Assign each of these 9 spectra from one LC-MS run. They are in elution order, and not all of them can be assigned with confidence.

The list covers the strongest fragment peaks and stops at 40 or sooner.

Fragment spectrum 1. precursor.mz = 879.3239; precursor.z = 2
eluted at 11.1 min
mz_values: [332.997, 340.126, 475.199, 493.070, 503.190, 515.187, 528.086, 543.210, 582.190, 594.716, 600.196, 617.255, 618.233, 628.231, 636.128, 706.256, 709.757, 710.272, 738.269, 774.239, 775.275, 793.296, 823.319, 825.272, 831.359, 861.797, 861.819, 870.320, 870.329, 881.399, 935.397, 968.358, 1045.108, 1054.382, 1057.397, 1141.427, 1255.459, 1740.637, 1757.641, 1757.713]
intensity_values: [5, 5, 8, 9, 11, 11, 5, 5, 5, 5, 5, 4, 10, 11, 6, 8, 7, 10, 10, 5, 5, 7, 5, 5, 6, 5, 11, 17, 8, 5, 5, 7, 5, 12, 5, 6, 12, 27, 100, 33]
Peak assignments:
y8	1054.382
b11-H3PO4	1255.459
prec-H2O(2+)	870.320
prec	1757.641
Proposed peptides:
#1 ADEQMES(+79.97)MTYSTER: 15%
#2 ADEQMESMTYS(+79.97)TER: 15%
#3 ADEQMESMTY(+79.97)STER: 15%
#4 ADEQMESMT(+79.97)YSTER: 5%
#5 none of these: 50%
The peaks do not settle the modification site.
Measured neutral mass: 1756.633 Da

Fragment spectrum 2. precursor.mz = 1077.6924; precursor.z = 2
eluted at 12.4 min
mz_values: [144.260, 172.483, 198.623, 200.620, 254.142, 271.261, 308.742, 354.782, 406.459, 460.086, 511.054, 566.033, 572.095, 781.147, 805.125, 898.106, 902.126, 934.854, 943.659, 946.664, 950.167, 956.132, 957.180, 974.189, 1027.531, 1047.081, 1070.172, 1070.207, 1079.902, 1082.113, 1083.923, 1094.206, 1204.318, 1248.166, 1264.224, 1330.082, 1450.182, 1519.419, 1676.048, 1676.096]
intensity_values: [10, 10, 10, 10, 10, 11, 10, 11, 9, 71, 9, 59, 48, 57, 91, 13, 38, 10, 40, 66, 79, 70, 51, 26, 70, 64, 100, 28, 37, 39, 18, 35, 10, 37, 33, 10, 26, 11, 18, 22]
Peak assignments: none made
Proposed peptides: no peptide assigned
Measured neutral mass: 2153.370 Da

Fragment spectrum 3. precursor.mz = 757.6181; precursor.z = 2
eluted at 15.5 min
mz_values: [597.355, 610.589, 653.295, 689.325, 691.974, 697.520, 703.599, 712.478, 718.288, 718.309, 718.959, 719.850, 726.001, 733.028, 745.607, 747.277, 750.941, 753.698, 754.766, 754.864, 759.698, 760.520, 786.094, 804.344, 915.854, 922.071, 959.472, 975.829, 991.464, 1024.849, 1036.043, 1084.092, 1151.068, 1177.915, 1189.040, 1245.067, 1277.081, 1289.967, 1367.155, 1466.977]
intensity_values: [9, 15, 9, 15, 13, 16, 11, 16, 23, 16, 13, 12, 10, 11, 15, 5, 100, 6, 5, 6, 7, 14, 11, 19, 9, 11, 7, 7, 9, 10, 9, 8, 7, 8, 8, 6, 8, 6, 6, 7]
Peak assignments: none made
Proposed peptides: no peptide assigned
Measured neutral mass: 1513.222 Da

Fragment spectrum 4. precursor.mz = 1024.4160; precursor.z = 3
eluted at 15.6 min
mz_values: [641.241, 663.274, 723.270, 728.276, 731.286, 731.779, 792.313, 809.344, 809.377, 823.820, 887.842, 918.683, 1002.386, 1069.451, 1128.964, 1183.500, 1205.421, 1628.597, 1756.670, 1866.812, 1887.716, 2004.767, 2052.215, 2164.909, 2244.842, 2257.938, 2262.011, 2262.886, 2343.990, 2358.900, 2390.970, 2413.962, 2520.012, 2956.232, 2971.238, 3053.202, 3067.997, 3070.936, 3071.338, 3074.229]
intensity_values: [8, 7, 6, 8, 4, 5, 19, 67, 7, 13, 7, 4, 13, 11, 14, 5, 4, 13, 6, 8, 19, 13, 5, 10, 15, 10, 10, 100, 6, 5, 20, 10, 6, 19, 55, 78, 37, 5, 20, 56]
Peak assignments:
y6	641.241
y7	728.276
y11	1205.421
y13(2+)	731.286
y15(2+)	823.820
y16(2+)	887.842
y20	2262.886
y21	2390.970
b7	809.344
b9	1069.451
b10	1183.500
b16	1866.812
b20	2343.990
y15-H2O	1628.597
y16-H2O	1756.670
y20-H3PO4	2164.909
y20-H2O	2244.842
b6-H2O	663.274
b7-NH3	792.313
b21-NH3	2413.962
Proposed peptides:
#1 QSSYSQQPYNNQGQQQNM(+15.99)ESSGS(+79.97)QGGR: 85%
#2 none of these: 15%
Calculated mass: 3070.2108 Da; Species: Homo sapiens; Measured neutral mass: 3070.226 Da; Order not fixed by the main ion series: Q1-Q6, P8-Y9, G13-Q14, N17-S20, G22-R27

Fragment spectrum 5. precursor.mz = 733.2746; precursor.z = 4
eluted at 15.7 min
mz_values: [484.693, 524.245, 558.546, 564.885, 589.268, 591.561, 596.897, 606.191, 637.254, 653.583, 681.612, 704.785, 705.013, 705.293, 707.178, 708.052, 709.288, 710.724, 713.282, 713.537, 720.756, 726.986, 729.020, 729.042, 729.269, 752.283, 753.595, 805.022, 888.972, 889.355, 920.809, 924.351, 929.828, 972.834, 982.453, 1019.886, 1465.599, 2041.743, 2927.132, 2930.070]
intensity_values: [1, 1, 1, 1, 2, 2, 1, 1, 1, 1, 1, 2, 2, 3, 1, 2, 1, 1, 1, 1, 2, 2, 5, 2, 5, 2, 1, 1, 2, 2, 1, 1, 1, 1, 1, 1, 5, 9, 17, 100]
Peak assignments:
y16(2+)	972.834
y17	2041.743
b5	637.254
b6	752.283
b7	889.355
b17(2+)	1019.886
y15-NH3(2+)	920.809
b8-H2O(2+)	484.693
prec-NH3(4+)	729.020
prec	2930.070
prec-NH3(4+) isotope	729.269
Proposed peptides:
#1 DRDYSDHPSGGSYRDSY(+79.97)ESY(+79.97)GNSR: 25%
#2 DRDYSDHPSGGSY(+79.97)RDSYESY(+79.97)GNSR: 15%
#3 none of these: 60%
The peaks do not settle the modification site.
Measured neutral mass: 2929.069 Da

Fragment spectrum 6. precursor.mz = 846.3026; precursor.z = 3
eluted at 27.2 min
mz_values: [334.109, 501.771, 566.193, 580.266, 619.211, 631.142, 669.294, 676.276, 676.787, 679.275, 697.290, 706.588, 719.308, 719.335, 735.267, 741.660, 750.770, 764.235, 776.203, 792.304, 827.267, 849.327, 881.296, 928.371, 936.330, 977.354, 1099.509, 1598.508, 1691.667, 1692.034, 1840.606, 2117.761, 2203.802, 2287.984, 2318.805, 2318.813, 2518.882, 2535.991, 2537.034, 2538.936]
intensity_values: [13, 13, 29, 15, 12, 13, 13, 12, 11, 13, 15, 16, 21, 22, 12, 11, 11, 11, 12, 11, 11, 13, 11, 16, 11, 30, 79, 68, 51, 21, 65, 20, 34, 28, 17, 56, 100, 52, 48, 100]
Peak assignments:
y15	1598.508
y17	1840.606
y18(2+)	977.354
y20	2203.802
y20(3+)	735.267
y21	2318.813
b3	334.109
b6	697.290
y8-H2O	776.203
y15-H3PO4(2+)	750.770
y18-H3PO4(2+)	928.371
b5-H2O	566.193
b6-H2O	679.275
a6	669.294
Proposed peptides:
#1 SMDSYLNQSYGMDNHS(+79.97)GGGGGS(+79.97)R: 30%
#2 SMDSYLNQSY(+79.97)GMDNHS(+79.97)GGGGGSR: 20%
#3 none of these: 50%
The peaks do not settle the modification site.
Measured neutral mass: 2535.886 Da

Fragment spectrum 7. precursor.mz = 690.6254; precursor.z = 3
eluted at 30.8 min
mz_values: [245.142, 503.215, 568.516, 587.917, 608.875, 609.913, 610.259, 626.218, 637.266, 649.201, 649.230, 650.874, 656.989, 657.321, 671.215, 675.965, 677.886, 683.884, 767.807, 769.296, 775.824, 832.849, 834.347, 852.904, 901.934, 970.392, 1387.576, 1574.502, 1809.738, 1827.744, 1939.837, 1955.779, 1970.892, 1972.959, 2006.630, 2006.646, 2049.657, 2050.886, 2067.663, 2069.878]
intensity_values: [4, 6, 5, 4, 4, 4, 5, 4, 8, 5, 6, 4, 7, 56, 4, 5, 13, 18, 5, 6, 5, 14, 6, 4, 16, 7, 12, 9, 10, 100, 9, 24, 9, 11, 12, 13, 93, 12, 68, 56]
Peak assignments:
y10(2+)	637.266
y11	1387.576
y12(2+)	775.824
y13(2+)	832.849
y14	1827.744
y14-H2O	1809.738
y15-NH3(2+)	970.392
b4-NH3	503.215
prec	2069.878
Proposed peptides:
#1 LEYNYNSHNVY(+79.97)IM(+15.99)ADK: 85%
#2 none of these: 15%
Calculated mass: 2068.8602 Da; Species: Aequorea victoria; Measured neutral mass: 2068.854 Da; Order not fixed by the main ion series: L1-E2, S7-K16

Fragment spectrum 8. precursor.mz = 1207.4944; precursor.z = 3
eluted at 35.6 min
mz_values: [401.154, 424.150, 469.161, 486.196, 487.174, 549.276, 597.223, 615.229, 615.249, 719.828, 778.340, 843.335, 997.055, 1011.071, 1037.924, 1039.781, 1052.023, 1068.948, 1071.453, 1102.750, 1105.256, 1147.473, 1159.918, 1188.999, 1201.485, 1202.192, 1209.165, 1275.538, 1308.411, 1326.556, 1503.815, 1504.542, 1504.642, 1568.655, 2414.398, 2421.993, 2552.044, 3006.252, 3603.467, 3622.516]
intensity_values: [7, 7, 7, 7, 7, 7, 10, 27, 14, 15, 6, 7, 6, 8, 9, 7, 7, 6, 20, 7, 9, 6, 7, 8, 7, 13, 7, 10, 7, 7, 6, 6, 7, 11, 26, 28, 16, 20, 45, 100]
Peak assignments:
y11(2+)	549.276
y23	2421.993
y24(2+)	1275.538
y28	3006.252
b6	487.174
b7	615.229
b9	843.335
b11	1071.453
b6-H2O	469.161
b7-H2O	597.223
prec-H2O(3+)	1201.485
Proposed peptides:
#1 (-17.03)-QGSGSSQPMEVQEGY(+79.97)GFGSGDDPYSSAEPHVSGVK: 30%
#2 (-17.03)-QGSGSSQPMEVQEGYGFGSGDDPY(+79.97)SSAEPHVSGVK: 25%
#3 none of these: 45%
The peaks do not settle the modification site.
Measured neutral mass: 3619.461 Da

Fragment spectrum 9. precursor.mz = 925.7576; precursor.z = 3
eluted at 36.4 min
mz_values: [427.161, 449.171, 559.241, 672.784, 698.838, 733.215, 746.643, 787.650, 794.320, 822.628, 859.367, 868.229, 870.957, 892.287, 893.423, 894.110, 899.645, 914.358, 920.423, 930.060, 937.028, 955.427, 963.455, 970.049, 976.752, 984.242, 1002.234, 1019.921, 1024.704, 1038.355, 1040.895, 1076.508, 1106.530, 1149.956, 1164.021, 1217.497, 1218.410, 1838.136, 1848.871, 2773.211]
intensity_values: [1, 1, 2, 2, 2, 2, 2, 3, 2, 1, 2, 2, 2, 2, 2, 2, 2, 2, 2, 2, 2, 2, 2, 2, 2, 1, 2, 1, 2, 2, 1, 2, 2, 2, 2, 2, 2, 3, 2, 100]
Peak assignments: none made
Proposed peptides: no confident match
Measured neutral mass: 2774.251 Da

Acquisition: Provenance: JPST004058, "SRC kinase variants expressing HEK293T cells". The material is from Homo sapiens. Sample details: strain: HEK293T; material: cell lysate; extract: TiO2 phosphopeptide enrichment. Proteins were digested with trypsin.